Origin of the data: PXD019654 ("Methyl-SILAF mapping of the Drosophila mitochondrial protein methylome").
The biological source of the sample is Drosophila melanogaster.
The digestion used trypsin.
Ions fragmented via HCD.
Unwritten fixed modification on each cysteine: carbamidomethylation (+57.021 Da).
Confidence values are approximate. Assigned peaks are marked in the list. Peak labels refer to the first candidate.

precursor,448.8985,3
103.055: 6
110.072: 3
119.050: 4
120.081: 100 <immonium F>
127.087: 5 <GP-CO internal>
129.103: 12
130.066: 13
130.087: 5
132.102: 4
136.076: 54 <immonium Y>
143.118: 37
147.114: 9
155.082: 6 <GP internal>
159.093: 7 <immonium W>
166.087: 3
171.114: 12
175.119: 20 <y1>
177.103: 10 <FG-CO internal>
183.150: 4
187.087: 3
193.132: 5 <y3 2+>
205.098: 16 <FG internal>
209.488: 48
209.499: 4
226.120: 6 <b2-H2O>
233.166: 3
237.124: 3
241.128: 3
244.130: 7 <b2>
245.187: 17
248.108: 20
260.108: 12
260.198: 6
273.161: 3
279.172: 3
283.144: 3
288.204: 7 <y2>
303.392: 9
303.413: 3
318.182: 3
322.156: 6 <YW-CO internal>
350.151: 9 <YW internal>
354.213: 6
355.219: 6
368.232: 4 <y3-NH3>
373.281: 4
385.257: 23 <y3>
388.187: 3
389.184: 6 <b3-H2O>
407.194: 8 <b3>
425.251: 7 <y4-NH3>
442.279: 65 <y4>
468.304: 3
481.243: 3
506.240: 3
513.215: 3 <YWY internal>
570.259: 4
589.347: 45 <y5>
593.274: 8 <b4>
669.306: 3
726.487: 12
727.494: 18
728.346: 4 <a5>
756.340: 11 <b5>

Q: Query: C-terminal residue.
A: It is arginine (R).

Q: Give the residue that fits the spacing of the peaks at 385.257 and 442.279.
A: The residue mass of glycine (G) is 57.021, which matches the gap of 57.022.

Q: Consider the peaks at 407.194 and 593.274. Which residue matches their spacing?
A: Gap: 186.080 | Match: tryptophan (W) | Residue mass: 186.079

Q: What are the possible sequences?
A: DKYWYFGPLR, confident

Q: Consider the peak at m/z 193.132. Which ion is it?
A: m/z 193.132 is assigned as y3 2+, that is, the last 3 residues (PLR), charge 2+.

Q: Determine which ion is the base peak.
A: m/z 120.081 is identified as immonium F, representing the immonium ion of phenylalanine.

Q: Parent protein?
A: IP02589p (CG31873, Q1WW96), residues 241 to 250; it is shared, with other genes numbering 1.

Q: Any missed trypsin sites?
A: 1, namely after K2.